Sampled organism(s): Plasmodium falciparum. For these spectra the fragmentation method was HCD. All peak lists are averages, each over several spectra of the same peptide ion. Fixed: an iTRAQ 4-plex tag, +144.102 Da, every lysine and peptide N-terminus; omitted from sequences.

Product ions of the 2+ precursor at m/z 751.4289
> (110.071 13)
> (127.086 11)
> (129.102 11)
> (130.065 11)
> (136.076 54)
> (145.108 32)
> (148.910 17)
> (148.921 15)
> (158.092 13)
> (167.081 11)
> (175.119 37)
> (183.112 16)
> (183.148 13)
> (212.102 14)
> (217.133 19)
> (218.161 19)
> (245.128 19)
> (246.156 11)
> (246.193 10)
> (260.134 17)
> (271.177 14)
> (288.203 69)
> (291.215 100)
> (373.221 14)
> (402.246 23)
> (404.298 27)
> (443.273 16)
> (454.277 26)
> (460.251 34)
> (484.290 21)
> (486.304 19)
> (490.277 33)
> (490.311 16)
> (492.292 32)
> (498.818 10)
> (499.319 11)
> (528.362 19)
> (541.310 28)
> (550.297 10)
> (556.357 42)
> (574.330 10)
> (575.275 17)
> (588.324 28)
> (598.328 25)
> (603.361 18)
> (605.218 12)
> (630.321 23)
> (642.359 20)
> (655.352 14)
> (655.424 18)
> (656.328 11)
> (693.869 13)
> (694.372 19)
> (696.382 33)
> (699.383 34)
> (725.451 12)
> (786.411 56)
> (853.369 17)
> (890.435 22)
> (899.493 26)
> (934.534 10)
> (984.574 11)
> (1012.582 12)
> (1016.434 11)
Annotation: 291.215 = y1 +K | 454.277 = y2 +Y | 541.310 = y3 +S | 642.359 = y4 +T | 699.383 = y5 +G | 786.411 = y6 +S | 899.493 = y7 +L | 1012.582 = y8 +L | 246.156 = b1 +T | 490.277 = b3 +PF | 603.361 = b4 +L | 218.161 = a1 | 136.076 = imm(Y) | 145.108 = intact tag
Proposed peptide: TPFLLSGTSYK (0.99)
PTMs: only the fixed ones; Chemical formula: C65[13C]6H112N14[15N]2O19; Share of listed intensity explained: 33%; Bond coverage: 9 of 10